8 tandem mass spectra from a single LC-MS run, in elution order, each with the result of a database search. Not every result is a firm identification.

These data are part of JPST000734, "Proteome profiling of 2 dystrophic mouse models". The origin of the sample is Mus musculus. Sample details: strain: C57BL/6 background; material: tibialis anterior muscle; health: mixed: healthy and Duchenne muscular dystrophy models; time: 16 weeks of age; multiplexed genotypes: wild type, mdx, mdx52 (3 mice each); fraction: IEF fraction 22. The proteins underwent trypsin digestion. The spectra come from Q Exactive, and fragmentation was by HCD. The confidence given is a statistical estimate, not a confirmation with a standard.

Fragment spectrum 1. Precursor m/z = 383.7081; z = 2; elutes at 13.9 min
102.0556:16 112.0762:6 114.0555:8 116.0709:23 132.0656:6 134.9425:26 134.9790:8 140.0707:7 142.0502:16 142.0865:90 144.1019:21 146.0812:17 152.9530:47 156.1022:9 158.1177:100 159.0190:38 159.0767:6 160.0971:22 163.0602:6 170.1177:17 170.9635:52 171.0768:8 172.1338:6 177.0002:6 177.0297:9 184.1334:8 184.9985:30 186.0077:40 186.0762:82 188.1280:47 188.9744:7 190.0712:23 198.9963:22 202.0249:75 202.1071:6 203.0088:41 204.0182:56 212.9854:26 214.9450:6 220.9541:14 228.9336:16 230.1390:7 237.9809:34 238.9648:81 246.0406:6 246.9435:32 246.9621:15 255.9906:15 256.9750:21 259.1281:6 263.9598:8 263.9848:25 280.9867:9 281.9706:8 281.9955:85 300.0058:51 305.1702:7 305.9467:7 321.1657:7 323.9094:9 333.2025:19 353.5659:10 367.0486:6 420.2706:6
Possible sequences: unknown

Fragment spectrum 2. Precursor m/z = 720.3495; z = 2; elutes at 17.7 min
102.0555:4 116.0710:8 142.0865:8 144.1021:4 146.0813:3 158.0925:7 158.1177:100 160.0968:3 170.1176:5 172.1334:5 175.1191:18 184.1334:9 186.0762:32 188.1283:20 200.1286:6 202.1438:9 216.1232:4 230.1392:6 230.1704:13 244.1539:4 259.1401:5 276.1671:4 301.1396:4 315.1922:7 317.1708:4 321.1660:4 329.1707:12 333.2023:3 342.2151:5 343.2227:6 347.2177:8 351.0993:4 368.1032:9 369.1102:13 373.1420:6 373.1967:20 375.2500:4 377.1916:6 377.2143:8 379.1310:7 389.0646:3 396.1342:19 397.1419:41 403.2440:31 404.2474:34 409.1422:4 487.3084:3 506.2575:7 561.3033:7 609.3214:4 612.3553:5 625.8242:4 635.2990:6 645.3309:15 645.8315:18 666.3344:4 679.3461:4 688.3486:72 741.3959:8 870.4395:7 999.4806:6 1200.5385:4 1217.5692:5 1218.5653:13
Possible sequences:
1) (ac)-M(ox)EK(tmt)EEETTR (0.90)
Molecular formula: C55[13C]4H99N14[15N]O24S; Error: +2.2 ppm; Protein match: AHNAK nucleoprotein (Ahnak, E9Q616)
Labelled peaks:
102.0555 4 E immonium
116.0710 8 n/a
142.0865 8 n/a
144.1021 4 n/a
146.0813 3 n/a
158.0925 7 y1-17
158.1177 100 n/a
160.0968 3 n/a
170.1176 5 n/a
172.1334 5 n/a
175.1191 18 y1
184.1334 9 n/a
186.0762 32 n/a
188.1283 20 n/a
200.1286 6 n/a
202.1438 9 n/a
216.1232 4 n/a
230.1392 6 n/a
230.1704 13 cleaved tag
244.1539 4 n/a
259.1401 5 y2-17
276.1671 4 y2
301.1396 4 n/a
315.1922 7 n/a
317.1708 4 n/a
321.1660 4 n/a
329.1707 12 n/a
333.2023 3 n/a
342.2151 5 n/a
343.2227 6 n/a
347.2177 8 n/a
351.0993 4 n/a
368.1032 9 n/a
369.1102 13 n/a
373.1420 6 n/a
373.1967 20 n/a
375.2500 4 n/a
377.1916 6 n/a
377.2143 8 y3
379.1310 7 n/a
389.0646 3 n/a
396.1342 19 n/a
397.1419 41 n/a
403.2440 31 n/a
404.2474 34 n/a
409.1422 4 n/a
487.3084 3 n/a
506.2575 7 y4
561.3033 7 y7^2
609.3214 4 n/a
612.3553 5 b3-64
625.8242 4 y8^2
635.2990 6 y5
645.3309 15 n/a
645.8315 18 n/a
666.3344 4 n/a
679.3461 4 n/a
688.3486 72 precursor-64^2
741.3959 8 b4-64
870.4395 7 b5-64
999.4806 6 b6-64
1200.5385 4 n/a
1217.5692 5 n/a
1218.5653 13 n/a

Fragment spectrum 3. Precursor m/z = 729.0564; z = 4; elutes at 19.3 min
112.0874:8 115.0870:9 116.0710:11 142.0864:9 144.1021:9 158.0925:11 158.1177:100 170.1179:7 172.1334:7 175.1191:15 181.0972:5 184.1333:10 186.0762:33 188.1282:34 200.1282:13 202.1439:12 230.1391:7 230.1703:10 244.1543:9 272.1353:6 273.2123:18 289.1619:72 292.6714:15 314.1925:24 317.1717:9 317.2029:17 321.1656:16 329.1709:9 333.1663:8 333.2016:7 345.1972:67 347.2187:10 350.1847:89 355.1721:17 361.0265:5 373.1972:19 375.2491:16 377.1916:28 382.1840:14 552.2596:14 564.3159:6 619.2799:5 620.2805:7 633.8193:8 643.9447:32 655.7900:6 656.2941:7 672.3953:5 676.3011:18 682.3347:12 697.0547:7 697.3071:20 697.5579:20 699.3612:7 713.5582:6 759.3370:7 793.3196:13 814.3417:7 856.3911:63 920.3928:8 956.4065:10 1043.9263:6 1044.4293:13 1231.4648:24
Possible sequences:
1) (tmt)-DM(ox)RDPAVC(cam)RPC(cam)DC(cam)DPM(ox)GSQDGGR (0.90)
Molecular formula: C108[13C]4H182N37[15N]O43S5; Error: +1.2 ppm; Protein match: Laminin subunit beta-2 (Lamb2, Q61292)
Labelled peaks:
112.0874 8 R-17 immonium
115.0870 9 n/a
116.0710 11 n/a
142.0864 9 n/a
144.1021 9 n/a
158.0925 11 y1-17
158.1177 100 n/a
170.1179 7 n/a
172.1334 7 n/a
175.1191 15 y1
181.0972 5 n/a
184.1333 10 n/a
186.0762 33 n/a
188.1282 34 n/a
200.1282 13 n/a
202.1439 12 n/a
230.1391 7 n/a
230.1703 10 cleaved tag
244.1543 9 n/a
272.1353 6 y3-17
273.2123 18 n/a
289.1619 72 y3
292.6714 15 n/a
314.1925 24 n/a
317.1717 9 n/a
317.2029 17 a1
321.1656 16 n/a
329.1709 9 n/a
333.1663 8 n/a
333.2016 7 n/a
345.1972 67 b1
347.2187 10 n/a
350.1847 89 n/a
355.1721 17 n/a
361.0265 5 n/a
373.1972 19 n/a
375.2491 16 n/a
377.1916 28 n/a
382.1840 14 b4^2
552.2596 14 n/a
564.3159 6 n/a
619.2799 5 y6
620.2805 7 n/a
633.8193 8 n/a
643.9447 32 n/a
655.7900 6 n/a
656.2941 7 n/a
672.3953 5 n/a
676.3011 18 y7
682.3347 12 n/a
697.0547 7 n/a
697.3071 20 n/a
697.5579 20 n/a
699.3612 7 b4-64
713.5582 6 n/a
759.3370 7 y8-64
793.3196 13 n/a
814.3417 7 n/a
856.3911 63 y9-64
920.3928 8 y9
956.4065 10 n/a
1043.9263 6 n/a
1044.4293 13 n/a
1231.4648 24 n/a

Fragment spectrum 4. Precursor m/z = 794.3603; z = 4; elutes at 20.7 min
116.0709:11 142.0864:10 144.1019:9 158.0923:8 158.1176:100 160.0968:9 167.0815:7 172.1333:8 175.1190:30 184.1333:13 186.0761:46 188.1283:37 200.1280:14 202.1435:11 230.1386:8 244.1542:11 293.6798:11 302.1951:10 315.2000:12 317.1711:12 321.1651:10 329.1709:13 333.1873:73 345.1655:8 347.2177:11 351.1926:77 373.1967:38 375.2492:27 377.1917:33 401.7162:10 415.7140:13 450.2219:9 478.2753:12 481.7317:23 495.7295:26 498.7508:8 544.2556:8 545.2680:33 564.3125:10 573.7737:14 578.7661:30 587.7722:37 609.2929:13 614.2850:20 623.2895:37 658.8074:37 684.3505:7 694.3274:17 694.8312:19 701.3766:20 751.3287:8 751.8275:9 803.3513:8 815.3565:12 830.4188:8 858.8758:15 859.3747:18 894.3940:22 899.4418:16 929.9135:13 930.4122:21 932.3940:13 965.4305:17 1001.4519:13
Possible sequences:
1) (tmt)-RAEDEC(cam)PSAAAASGAPGSRGDEEEPDSAR (0.99)
Molecular formula: C122[13C]4H201N40[15N]O53S; Error: +0.1 ppm; Protein match: PRKC apoptosis WT1 regulator protein (Pawr, Q925B0)
Labelled peaks:
116.0709 11 n/a
142.0864 10 n/a
144.1019 9 n/a
158.0923 8 y1-17
158.1176 100 n/a
160.0968 9 n/a
167.0815 7 n/a
172.1333 8 n/a
175.1190 30 y1
184.1333 13 n/a
186.0761 46 n/a
188.1283 37 n/a
200.1280 14 n/a
202.1435 11 n/a
230.1386 8 n/a
244.1542 11 n/a
293.6798 11 b3^2
302.1951 10 n/a
315.2000 12 n/a
317.1711 12 n/a
321.1651 10 n/a
329.1709 13 n/a
333.1873 73 y3
345.1655 8 n/a
347.2177 11 n/a
351.1926 77 b4^2
373.1967 38 n/a
375.2492 27 n/a
377.1917 33 n/a
401.7162 10 n/a
415.7140 13 b5^2
450.2219 9 n/a
478.2753 12 n/a
481.7317 23 n/a
495.7295 26 b6^2
498.7508 8 n/a
544.2556 8 b7^2
545.2680 33 y5
564.3125 10 n/a
573.7737 14 n/a
578.7661 30 b8-18^2
587.7722 37 b8^2
609.2929 13 n/a
614.2850 20 b9-18^2
623.2895 37 b9^2
658.8074 37 b10^2
684.3505 7 b4-17
694.3274 17 b11^2
694.8312 19 b11^2 isotope
701.3766 20 b4
751.3287 8 y14^2
751.8275 9 y14^2 isotope
803.3513 8 y7
815.3565 12 y16^2
830.4188 8 b5
858.8758 15 y17^2
859.3747 18 y17^2 isotope
894.3940 22 y18^2
899.4418 16 n/a
929.9135 13 y19^2
930.4122 21 y19^2 isotope
932.3940 13 y8
965.4305 17 y20^2
1001.4519 13 n/a

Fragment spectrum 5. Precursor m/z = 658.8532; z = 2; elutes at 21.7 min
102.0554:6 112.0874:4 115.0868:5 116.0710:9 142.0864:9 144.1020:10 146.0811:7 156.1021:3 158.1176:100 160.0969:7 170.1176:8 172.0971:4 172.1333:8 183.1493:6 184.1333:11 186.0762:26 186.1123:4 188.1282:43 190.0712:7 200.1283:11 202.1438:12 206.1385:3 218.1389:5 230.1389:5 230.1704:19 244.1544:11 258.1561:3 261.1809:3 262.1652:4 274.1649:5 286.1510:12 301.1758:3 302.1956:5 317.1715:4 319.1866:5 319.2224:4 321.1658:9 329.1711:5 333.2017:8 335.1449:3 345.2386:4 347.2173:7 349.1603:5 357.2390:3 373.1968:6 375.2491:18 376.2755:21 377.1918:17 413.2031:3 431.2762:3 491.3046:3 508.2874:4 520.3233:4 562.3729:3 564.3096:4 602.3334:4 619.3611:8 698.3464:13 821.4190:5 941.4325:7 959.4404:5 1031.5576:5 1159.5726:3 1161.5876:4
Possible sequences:
1) (ac)-SRPLSDQDK(tmt) (0.99)
Molecular formula: C52[13C]4H94N15[15N]O20; Error: -1.2 ppm; Protein match: Glycogen phosphorylase, muscle form (Pygm, Q9WUB3)
Labelled peaks:
102.0554 6 a1
112.0874 4 R-17 immonium
115.0868 5 n/a
116.0710 9 n/a
142.0864 9 n/a
144.1020 10 n/a
146.0811 7 n/a
156.1021 3 n/a
158.1176 100 n/a
160.0969 7 n/a
170.1176 8 n/a
172.0971 4 n/a
172.1333 8 n/a
183.1493 6 n/a
184.1333 11 n/a
186.0762 26 n/a
186.1123 4 n/a
188.1282 43 n/a
190.0712 7 n/a
200.1283 11 n/a
202.1438 12 n/a
206.1385 3 n/a
218.1389 5 n/a
230.1389 5 n/a
230.1704 19 cleaved tag
244.1544 11 n/a
258.1561 3 a2
261.1809 3 n/a
262.1652 4 n/a
274.1649 5 n/a
286.1510 12 b2
301.1758 3 n/a
302.1956 5 n/a
317.1715 4 n/a
319.1866 5 n/a
319.2224 4 n/a
321.1658 9 n/a
329.1711 5 n/a
333.2017 8 n/a
335.1449 3 n/a
345.2386 4 n/a
347.2173 7 n/a
349.1603 5 n/a
357.2390 3 n/a
373.1968 6 n/a
375.2491 18 n/a
376.2755 21 y1
377.1918 17 n/a
413.2031 3 n/a
431.2762 3 n/a
491.3046 3 y2
508.2874 4 n/a
520.3233 4 n/a
562.3729 3 n/a
564.3096 4 n/a
602.3334 4 y3-17
619.3611 8 y3
698.3464 13 b6
821.4190 5 y5
941.4325 7 b8
959.4404 5 n/a
1031.5576 5 y7
1159.5726 3 n/a
1161.5876 4 n/a

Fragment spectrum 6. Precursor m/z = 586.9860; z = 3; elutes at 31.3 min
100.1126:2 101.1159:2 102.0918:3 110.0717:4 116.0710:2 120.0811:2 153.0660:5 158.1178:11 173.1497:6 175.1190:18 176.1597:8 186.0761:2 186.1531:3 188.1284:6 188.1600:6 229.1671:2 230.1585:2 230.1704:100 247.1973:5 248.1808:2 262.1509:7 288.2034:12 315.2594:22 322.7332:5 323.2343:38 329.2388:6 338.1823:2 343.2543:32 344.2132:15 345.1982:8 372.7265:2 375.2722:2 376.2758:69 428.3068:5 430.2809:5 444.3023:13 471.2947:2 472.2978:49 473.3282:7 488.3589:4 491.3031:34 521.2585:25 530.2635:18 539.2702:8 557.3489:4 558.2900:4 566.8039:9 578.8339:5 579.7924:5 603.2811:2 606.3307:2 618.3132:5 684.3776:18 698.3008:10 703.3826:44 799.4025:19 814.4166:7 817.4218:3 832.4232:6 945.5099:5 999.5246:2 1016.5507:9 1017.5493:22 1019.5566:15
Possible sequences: no confident match

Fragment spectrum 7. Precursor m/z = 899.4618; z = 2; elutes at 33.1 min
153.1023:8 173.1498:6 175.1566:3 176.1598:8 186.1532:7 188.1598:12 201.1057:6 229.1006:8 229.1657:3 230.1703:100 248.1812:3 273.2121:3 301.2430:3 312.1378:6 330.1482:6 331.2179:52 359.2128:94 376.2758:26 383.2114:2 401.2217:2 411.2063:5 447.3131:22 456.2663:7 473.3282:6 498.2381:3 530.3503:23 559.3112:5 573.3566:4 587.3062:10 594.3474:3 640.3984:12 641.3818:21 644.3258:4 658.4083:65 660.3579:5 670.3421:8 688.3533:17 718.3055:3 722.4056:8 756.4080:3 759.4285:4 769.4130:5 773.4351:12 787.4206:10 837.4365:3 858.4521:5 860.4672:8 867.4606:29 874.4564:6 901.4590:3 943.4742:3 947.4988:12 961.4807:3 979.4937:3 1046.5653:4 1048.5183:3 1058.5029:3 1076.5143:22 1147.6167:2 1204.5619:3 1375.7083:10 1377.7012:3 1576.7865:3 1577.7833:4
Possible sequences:
1) (tmt)-EPMTVSSDQM(ox)AK(tmt) (0.99)
Molecular formula: C69[13C]8H130N16[15N]2O26S2; Error: +2.0 ppm; Protein match: Carbonic anhydrase 3 (Ca3, P16015)
Labelled peaks:
153.1023 8 n/a
173.1498 6 n/a
175.1566 3 n/a
176.1598 8 n/a
186.1532 7 n/a
188.1598 12 n/a
201.1057 6 int. PM-28
229.1006 8 int. PM
229.1657 3 n/a
230.1703 100 cleaved tag
248.1812 3 n/a
273.2121 3 n/a
301.2430 3 n/a
312.1378 6 int. PMT-18
330.1482 6 int. PMT
331.2179 52 a1
359.2128 94 b1
376.2758 26 y1
383.2114 2 n/a
401.2217 2 n/a
411.2063 5 n/a
447.3131 22 y2
456.2663 7 b2
473.3282 6 n/a
498.2381 3 n/a
530.3503 23 y3-64
559.3112 5 a3
573.3566 4 n/a
587.3062 10 b3
594.3474 3 y3
640.3984 12 n/a
641.3818 21 n/a
644.3258 4 n/a
658.4083 65 y4-64
660.3579 5 a4
670.3421 8 b4-18
688.3533 17 b4
718.3055 3 n/a
722.4056 8 y4
756.4080 3 n/a
759.4285 4 a5
769.4130 5 b5-18
773.4351 12 y5-64
787.4206 10 b5
837.4365 3 y5
858.4521 5 n/a
860.4672 8 y6-64
867.4606 29 precursor-64^2
874.4564 6 b6
901.4590 3 n/a
943.4742 3 b7-18
947.4988 12 y7-64
961.4807 3 b7
979.4937 3 n/a
1046.5653 4 y8-64
1048.5183 3 a8
1058.5029 3 b8-18
1076.5143 22 b8
1147.6167 2 y9-64
1204.5619 3 b9
1375.7083 10 y11-64
1377.7012 3 n/a
1576.7865 3 n/a
1577.7833 4 n/a

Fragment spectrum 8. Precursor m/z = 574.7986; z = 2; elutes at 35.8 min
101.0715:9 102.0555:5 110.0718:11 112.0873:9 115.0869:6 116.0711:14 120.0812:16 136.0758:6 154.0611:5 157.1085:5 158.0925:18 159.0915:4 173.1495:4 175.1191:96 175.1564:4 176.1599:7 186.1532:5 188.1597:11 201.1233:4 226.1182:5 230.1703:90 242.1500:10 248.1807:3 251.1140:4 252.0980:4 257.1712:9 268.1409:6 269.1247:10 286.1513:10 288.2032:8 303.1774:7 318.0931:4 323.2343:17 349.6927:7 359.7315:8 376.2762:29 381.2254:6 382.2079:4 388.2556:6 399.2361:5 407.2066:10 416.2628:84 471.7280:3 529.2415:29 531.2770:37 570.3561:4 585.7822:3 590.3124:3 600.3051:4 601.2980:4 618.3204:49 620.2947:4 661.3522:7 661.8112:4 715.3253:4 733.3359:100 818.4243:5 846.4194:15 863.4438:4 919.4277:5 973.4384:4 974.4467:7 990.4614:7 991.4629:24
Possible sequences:
1) (tmt)-WDSDLQR (0.98)
Molecular formula: C47[13C]4H78N13[15N]O16; Error: +0.1 ppm; Protein match: GPI-anchor transamidase component PIGT (Pigt, Q8BXQ2)
Labelled peaks:
101.0715 9 Q immonium
102.0555 5 n/a
110.0718 11 n/a
112.0873 9 R-17 immonium
115.0869 6 n/a
116.0711 14 n/a
120.0812 16 n/a
136.0758 6 n/a
154.0611 5 n/a
157.1085 5 y1-18
158.0925 18 y1-17
159.0915 4 W immonium
173.1495 4 n/a
175.1191 96 y1
175.1564 4 n/a
176.1599 7 n/a
186.1532 5 n/a
188.1597 11 n/a
201.1233 4 n/a
226.1182 5 n/a
230.1703 90 cleaved tag
242.1500 10 int. LQ
248.1807 3 n/a
251.1140 4 n/a
252.0980 4 n/a
257.1712 9 n/a
268.1409 6 n/a
269.1247 10 n/a
286.1513 10 y2-17
288.2032 8 n/a
303.1774 7 y2
318.0931 4 int. DSD
323.2343 17 n/a
349.6927 7 n/a
359.7315 8 n/a
376.2762 29 n/a
381.2254 6 n/a
382.2079 4 n/a
388.2556 6 a1
399.2361 5 y3-17
407.2066 10 n/a
416.2628 84 y3
471.7280 3 n/a
529.2415 29 n/a
531.2770 37 b2
570.3561 4 n/a
585.7822 3 n/a
590.3124 3 a3
600.3051 4 n/a
601.2980 4 y5-17
618.3204 49 n/a
620.2947 4 n/a
661.3522 7 n/a
661.8112 4 n/a
715.3253 4 b4-18
733.3359 100 b4
818.4243 5 a5
846.4194 15 b5
863.4438 4 n/a
919.4277 5 n/a
973.4384 4 n/a
974.4467 7 n/a
990.4614 7 n/a
991.4629 24 n/a